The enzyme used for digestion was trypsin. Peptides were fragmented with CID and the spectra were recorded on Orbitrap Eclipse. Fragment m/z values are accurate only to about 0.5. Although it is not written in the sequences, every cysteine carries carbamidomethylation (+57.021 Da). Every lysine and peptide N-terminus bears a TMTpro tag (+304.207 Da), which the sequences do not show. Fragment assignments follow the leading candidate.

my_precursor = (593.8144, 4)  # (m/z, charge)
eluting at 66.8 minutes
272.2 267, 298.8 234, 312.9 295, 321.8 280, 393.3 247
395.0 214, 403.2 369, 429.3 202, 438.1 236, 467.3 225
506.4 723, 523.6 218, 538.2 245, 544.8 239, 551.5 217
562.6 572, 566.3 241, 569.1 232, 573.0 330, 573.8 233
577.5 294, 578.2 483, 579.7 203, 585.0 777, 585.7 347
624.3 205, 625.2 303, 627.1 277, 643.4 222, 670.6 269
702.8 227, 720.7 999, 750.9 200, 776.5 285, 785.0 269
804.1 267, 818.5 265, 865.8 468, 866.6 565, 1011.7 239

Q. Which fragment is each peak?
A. b2^2 272.2; b3^2 321.8; y6^2 393.3; b4^2 403.2; b5^2 467.3; y8^2 506.4; y13^3 523.6; y9^2 562.6; b3-H2O 624.3; b8^2 625.2; y10^2 627.1; y12^2 720.7; y14^2 865.8; y8 1011.7

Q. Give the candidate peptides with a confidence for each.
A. HTVYQSVELPETHQMLR, probability 99%

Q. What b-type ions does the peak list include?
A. b2, b3, b4, b5 and b8.